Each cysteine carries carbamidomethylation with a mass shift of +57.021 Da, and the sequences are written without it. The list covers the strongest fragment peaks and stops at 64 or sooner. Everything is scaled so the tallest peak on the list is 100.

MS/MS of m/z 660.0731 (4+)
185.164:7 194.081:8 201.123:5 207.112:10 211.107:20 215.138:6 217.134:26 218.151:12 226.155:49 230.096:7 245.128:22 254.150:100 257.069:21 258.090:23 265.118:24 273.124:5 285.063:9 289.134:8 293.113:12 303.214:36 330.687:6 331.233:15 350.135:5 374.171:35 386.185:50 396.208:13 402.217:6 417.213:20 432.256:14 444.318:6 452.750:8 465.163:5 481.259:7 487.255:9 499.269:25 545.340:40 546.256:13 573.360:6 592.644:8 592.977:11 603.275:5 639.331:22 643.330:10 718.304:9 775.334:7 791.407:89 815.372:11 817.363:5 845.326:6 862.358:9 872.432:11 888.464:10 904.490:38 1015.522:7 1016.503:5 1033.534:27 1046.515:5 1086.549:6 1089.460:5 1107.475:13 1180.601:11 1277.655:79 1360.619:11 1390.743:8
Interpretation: (+26.02)-VQYEGDGSPCKIPFEIMDLEKR [very likely, 90%]
Monoisotopic mass: 2636.2615 Da | Precursor error: +0.7 ppm | Share of listed intensity explained: 82% | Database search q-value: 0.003 | Precursor neutral mass: 2636.263 Da
Interpreted peaks:
- 217.134: internal PF-CO
- 226.155: a2
- 230.096: internal PC-CO
- 245.128: internal PF
- 254.150: b2
- 258.090: internal PC
- 265.118: internal YE-CO
- 289.134: internal CK
- 293.113: internal YE
- 303.214: y2
- 330.687: y5++
- 350.135: internal YEG
- 374.171: internal PFE
- 386.185: internal PCK
- 396.208: y6++
- 402.217: internal CKI
- 417.213: b3
- 432.256: y3
- 452.750: y7++
- 465.163: internal YEGD
- 487.255: internal IPFE
- 499.269: internal PCKI
- 545.340: y4
- 546.256: b4
- 592.644: y14+++
- 592.977: y14+++ isotope
- 603.275: b5
- 639.331: y10++
- 718.304: b6
- 791.407: y6
- 845.326: b8-NH3
- 862.358: b8
- 888.464: y14++
- 904.490: y7
- 1015.522: y8-H2O
- 1016.503: y8-NH3
- 1033.534: y8
- 1046.515: y18++
- 1180.601: y9
- 1277.655: y10
- 1360.619: b12
- 1390.743: y11

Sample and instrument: Species listed for the study: Aedes aegypti and Dengue virus. Protein cleavage by trypsin.